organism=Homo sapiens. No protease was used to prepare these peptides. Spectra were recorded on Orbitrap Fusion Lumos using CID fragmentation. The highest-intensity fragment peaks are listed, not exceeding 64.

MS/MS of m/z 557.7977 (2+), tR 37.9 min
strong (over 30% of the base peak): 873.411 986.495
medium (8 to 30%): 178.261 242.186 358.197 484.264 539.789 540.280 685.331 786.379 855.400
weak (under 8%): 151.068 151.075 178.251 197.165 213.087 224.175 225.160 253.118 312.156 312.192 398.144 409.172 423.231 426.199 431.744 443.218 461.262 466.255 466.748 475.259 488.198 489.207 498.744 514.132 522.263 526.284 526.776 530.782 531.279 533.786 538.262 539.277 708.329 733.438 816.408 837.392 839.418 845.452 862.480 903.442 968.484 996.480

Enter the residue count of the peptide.
Its length is 9 residues.

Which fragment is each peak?
y2 at 253.118; y4 at 538.262; y5 at 685.331; y6 at 786.379; y7 at 873.411; y8 at 986.495; b2 at 242.186; b6 at 733.438; b7 at 862.480; b7^2+ at 431.744; b8^2+ at 475.259; y7-18 at 855.400; y8-18 at 968.484; b2-18 at 224.175; b2-17 at 225.160; b3-17 at 312.192; b7-17 at 845.452; b7-17^2+ at 423.231; b8-18^2+ at 466.255; b8-17^2+ at 466.748

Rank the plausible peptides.
KLSTFRESF
Reliability: secure, 99%